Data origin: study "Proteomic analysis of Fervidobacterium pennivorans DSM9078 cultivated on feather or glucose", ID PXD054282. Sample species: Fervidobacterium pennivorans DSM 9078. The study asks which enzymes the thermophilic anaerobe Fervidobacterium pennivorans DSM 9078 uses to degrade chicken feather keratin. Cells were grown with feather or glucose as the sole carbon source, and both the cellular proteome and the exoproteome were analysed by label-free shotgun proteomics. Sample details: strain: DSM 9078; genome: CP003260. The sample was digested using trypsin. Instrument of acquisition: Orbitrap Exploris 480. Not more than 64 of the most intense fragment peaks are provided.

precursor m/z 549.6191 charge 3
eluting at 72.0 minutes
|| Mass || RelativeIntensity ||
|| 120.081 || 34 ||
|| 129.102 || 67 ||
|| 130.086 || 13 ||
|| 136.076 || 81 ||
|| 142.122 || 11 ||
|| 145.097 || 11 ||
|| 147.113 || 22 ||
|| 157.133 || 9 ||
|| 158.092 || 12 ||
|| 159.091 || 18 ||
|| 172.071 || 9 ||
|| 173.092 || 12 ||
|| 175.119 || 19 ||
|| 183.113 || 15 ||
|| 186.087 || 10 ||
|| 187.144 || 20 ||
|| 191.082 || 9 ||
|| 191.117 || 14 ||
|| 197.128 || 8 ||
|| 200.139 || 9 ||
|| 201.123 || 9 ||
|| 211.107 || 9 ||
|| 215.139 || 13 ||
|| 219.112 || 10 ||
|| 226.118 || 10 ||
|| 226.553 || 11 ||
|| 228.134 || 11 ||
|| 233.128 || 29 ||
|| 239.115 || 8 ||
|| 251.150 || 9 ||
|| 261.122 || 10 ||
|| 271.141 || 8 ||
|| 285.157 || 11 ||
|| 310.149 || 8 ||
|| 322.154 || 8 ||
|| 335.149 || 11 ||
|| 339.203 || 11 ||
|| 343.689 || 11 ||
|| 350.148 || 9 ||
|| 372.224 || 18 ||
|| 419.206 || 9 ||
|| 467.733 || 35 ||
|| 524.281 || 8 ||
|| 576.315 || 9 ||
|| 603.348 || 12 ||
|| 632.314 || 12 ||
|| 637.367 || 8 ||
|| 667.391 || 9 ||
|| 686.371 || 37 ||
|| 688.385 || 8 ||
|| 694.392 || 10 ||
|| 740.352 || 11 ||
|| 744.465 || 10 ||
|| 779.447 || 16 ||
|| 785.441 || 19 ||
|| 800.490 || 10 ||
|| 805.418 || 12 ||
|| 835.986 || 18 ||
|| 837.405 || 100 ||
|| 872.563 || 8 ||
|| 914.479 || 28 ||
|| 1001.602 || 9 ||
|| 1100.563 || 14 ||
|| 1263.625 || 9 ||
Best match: LNGVYWEVHGGFLR
Assignment confidence: 0.99
Other possibilities: nothing close
Elemental formula: C78H111N21O19 | Monoisotopic mass: 1645.8365 Da | Share of listed intensity explained: 33% | Protein: Beta sliding clamp (Ferpe_1608, H9UDS4) | Observed mass: 1645.835 Da | Cleavage: one end was not made by the enzyme
Fragment ions: 175.119 is y1, 686.371 is y6, 343.689 is y6++, 785.441 is y7, 914.479 is y8, 1100.563 is y9, 1263.625 is y10, 632.314 is y10++, 228.134 is b2, 285.157 is b3, 158.092 is y1-NH3, 211.107 is b2-NH3, 200.139 is a2, 271.141 is internal NGV, 120.081 is imm. F, 136.076 is imm. Y, 159.091 is imm. W